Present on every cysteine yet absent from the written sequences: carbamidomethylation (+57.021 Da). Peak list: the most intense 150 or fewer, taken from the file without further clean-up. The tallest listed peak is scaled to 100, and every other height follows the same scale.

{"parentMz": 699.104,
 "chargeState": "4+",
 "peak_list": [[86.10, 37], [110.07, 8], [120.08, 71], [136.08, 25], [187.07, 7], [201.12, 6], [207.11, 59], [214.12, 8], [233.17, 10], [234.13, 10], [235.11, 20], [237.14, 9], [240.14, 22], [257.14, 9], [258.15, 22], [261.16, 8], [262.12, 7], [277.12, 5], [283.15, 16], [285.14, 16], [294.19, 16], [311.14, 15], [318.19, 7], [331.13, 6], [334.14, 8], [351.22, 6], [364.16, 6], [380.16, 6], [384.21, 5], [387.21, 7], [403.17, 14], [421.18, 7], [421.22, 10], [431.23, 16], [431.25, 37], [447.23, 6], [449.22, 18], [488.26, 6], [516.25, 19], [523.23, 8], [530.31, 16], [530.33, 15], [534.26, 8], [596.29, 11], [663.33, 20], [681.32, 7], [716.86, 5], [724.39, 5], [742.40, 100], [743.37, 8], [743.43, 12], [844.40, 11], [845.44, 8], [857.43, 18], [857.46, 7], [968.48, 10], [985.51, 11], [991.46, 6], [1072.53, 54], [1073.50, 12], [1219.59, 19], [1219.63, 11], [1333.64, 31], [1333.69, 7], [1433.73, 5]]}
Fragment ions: y2+ +FK 294.19, y3+ +H 431.25, y4+ +V 530.31, y6+ +PD 742.40, y7+ +D 857.43, y9+ +SQ 1072.53, y10+ +F 1219.59, y11+ +N 1333.64, y12++ +V 716.86, b2+ +SF 235.11, b3+ +E 364.16, b4+ +G 421.18, b5+ +L 534.26, b6+ +F 681.32, b7+ +Y 844.40, b8+ +F 991.46, y4-NH3++ 257.14, y6-H2O+ 724.39, b4-H2O+ 403.17, b5-H2O+ 516.25, b6-H2O+ 663.33, a2+ 207.11, int EG 187.07, int SI 201.12, int VN 214.12, int LF-CO 233.17, int VH 237.14, int LGS-H2O 240.14, int LGS 258.15, int LF 261.16, int FE 277.12, int FY-CO 283.15, int HF 285.14, int FY 311.14, int SQD 331.13, int FEG 334.14, int PDVH 449.22, int PDVHF 596.29, imm L/I 86.10, imm H 110.07, imm F 120.08, imm Y 136.08
ID: SFEGLFYFLGSIVNFSQDPDVHFK
Certainty: very strong
Modifications: none | Monoisotopic mass: 2792.3486 Da | Intensity explained: 80% | Bond coverage: 16 of 23 | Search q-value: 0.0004 | Species: Homo sapiens | Order not fixed by the main ion series: S1-F2, L9-I12, S16-Q17, P19-D20, F23-K24

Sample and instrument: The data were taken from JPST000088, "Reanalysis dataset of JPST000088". Material from Homo sapiens was analysed. Enzyme used for proteolysis: trypsin. Mass spectrometer: TripleTOF 5600.